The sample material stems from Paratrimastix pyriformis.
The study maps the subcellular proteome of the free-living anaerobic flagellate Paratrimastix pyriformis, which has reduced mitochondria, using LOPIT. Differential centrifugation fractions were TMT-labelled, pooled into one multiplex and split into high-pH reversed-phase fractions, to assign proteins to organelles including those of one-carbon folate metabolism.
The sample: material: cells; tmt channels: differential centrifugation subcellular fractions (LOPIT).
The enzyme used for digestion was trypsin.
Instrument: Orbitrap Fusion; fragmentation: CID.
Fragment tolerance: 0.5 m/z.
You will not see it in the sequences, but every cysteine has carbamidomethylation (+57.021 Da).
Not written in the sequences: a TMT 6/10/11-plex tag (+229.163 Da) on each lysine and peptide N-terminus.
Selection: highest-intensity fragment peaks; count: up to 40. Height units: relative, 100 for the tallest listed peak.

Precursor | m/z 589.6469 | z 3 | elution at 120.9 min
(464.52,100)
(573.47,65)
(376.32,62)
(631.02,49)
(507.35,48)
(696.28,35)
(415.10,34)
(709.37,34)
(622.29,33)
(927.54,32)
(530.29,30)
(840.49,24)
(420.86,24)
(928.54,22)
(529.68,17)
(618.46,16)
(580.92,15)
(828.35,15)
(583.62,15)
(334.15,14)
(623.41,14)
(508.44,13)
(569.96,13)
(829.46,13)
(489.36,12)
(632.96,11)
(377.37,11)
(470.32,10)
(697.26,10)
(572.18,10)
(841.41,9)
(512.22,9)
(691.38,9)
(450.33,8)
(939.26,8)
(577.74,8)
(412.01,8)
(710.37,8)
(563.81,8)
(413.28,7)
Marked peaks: 376.32 y1 +K, 507.35 y2 +M, 622.29 y3 +D, 709.37 y4 +S, 840.49 y5 +M, 420.86 y5^2+, 470.32 y6^2+ +V, 618.46 b3 +DLC, 828.35 b5 +PL, 415.10 b5^2+, 927.54 b6 +V, 464.52 b6^2+, 529.68 b7^2+ +M, 573.47 b8^2+ +S, 631.02 b9^2+ +D, 696.28 b10^2+ +M, 489.36 y2-H2O, 691.38 y4-H2O, 377.37 y1 isotope, 508.44 y2 isotope, 623.41 y3 isotope, 710.37 y4 isotope, 841.41 y5 isotope, 928.54 b6 isotope
Leading candidate: DLCPLVMSDMK
ID confidence: firm, 99%
Molecular formula: C70[13C]8H133N15[15N]2O22S3
Precursor error: +0.4 ppm
Explained intensity: 79%
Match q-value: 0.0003
Protein: Vps51 (PAPYR_5388, A0ABQ8UI03)
Organism: Paratrimastix pyriformis